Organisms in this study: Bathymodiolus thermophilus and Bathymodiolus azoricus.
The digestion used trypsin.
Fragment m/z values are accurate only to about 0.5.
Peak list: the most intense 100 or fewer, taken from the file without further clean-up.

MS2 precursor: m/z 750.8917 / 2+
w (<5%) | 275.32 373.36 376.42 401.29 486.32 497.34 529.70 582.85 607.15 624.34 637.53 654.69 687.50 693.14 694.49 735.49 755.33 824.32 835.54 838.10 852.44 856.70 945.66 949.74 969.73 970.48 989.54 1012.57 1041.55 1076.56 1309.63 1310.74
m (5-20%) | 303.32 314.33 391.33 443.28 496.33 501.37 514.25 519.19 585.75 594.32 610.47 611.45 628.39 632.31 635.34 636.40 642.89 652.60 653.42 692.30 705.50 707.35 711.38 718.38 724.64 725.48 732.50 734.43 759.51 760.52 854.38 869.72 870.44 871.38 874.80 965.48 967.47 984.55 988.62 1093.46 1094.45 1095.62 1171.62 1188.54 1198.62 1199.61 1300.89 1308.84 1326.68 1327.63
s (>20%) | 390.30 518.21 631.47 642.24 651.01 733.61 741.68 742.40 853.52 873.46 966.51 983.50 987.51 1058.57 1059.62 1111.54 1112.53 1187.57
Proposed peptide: TVIEANNQIQSQR (confident, 99%)
Elemental formula: C61H105N21O23 | Error: -0.2 ppm | Explained intensity: 66% | Bonds covered: 11 of 12 | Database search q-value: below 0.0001 | Precursor neutral mass: 1499.769 Da | Order not fixed by the main ion series: T1-V2
Matched peaks: 303.32 [y2], 390.30 [y3], 518.21 [y4], 631.47 [y5], 759.51 [y6], 873.46 [y7], 987.51 [y8], 1058.57 [y9], 1187.57 [y10], 594.32 [y10++], 651.01 [y11++], 314.33 [b3], 443.28 [b4], 514.25 [b5], 628.39 [b6], 870.44 [b8], 983.50 [b9], 1111.54 [b10], 1198.62 [b11], 1326.68 [b12], 970.48 [y8-NH3], 1041.55 [y9-NH3], 496.33 [b5-H2O], 852.44 [b8-H2O], 965.48 [b9-H2O], 966.51 [b9-NH3], 486.32 [a5], 741.68 [parent-H2O++], 391.33 [y3 isotope], 497.34 [b5-H2O isotope], 519.19 [y4 isotope], 632.31 [y5 isotope], 760.52 [y6 isotope], 871.38 [b8 isotope], 967.47 [b9-NH3 isotope], 984.55 [b9 isotope], 988.62 [y8 isotope], 1059.62 [y9 isotope], 1112.53 [b10 isotope], 1188.54 [y10 isotope], 1199.61 [b11 isotope], 1327.63 [b12 isotope]